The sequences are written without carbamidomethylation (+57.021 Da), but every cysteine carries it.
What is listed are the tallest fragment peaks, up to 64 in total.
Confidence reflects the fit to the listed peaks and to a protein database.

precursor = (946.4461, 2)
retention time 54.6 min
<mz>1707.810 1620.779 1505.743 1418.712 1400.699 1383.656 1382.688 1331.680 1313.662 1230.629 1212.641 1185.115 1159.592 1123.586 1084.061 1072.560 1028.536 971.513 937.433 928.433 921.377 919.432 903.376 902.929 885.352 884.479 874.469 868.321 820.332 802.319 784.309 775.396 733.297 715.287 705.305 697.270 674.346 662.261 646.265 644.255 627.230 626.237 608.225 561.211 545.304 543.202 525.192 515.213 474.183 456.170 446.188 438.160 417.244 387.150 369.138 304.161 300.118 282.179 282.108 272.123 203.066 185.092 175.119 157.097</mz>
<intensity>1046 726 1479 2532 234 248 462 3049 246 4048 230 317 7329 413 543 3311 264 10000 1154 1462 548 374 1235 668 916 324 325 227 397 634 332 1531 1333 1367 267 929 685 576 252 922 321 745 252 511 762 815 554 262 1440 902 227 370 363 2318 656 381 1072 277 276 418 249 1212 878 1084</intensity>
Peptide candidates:
1. SPSDSSTASTPVTEQIER - 99%
Share of listed intensity explained: 85%; Bond coverage: 17 of 17; Residues whose order the peaks leave open: none
Labelled peaks: 157.097 -> a2, 175.119 -> y1, 185.092 -> b2, 203.066 -> int. SD, 272.123 -> b3, 282.108 -> int. PSD-H2O, 300.118 -> int. PSD, 304.161 -> y2, 369.138 -> b4-H2O, 387.150 -> b4, 417.244 -> y3, 446.188 -> a5, 456.170 -> b5-H2O, 474.183 -> b5, 543.202 -> b6-H2O, 545.304 -> y4, 561.211 -> b6, 644.255 -> b7-H2O, 662.261 -> b7, 674.346 -> y5, 705.305 -> a8, 715.287 -> b8-H2O, 733.297 -> b8, 775.396 -> y6, 802.319 -> b9-H2O, 820.332 -> b9, 874.469 -> y7, 902.929 -> y17^2, 903.376 -> b10-H2O, 921.377 -> b10, 937.433 -> precursor-H2O^2, 971.513 -> y8, 1072.560 -> y9, 1159.592 -> y10, 1230.629 -> y11, 1313.662 -> y12-H2O, 1331.680 -> y12, 1400.699 -> y13-H2O, 1418.712 -> y13, 1505.743 -> y14, 1620.779 -> y15, 1707.810 -> y16

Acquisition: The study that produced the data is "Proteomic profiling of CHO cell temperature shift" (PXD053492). The sample comes from Cricetulus griseus. Recorded for this sample: strain: CHO-K1 (monoclonal antibody producing); material: cells; medium: SFM-II; treatment: 37 °C (no shift). Digestion: trypsin. Run on Orbitrap Eclipse, fragmented with HCD.